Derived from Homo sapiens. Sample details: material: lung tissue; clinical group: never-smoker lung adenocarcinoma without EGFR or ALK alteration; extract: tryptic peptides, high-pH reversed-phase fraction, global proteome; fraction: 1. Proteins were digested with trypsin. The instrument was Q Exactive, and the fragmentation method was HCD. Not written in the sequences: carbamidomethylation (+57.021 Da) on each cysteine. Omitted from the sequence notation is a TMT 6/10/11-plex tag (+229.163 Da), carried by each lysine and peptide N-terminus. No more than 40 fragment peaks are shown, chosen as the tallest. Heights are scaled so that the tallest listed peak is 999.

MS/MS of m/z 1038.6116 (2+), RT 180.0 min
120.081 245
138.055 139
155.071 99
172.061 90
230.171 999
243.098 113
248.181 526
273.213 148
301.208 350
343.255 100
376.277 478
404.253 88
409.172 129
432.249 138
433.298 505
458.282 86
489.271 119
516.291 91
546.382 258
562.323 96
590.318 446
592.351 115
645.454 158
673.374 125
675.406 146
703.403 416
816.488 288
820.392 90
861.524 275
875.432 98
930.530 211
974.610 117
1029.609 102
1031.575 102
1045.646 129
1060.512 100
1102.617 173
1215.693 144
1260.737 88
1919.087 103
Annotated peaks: 376.277 [y1], 433.298 [y2], 546.382 [y3], 645.454 [y4], 861.524 [y6], 974.610 [y7], 1045.646 [y8], 1260.737 [y10], 301.208 [b1], 432.249 [b2], 489.271 [b3], 590.318 [b4], 703.403 [b5], 816.488 [b6], 930.530 [b7], 1031.575 [b8], 1102.617 [b9], 1215.693 [b10], 273.213 [a1], 404.253 [a2], 562.323 [a4], 675.406 [a5], 1029.609 [parent-H2O^2], 230.171 [tag ion]
Interpretation: AMGTLLNTAISEVIGK 99%
Modifications: only the fixed ones
Calculated monoisotopic mass: 2075.2066 Da
Error: +1.0 ppm
Intensity explained: 73%
Cleavages seen: 14 of 15
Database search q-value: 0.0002
Observed mass: 2075.209 Da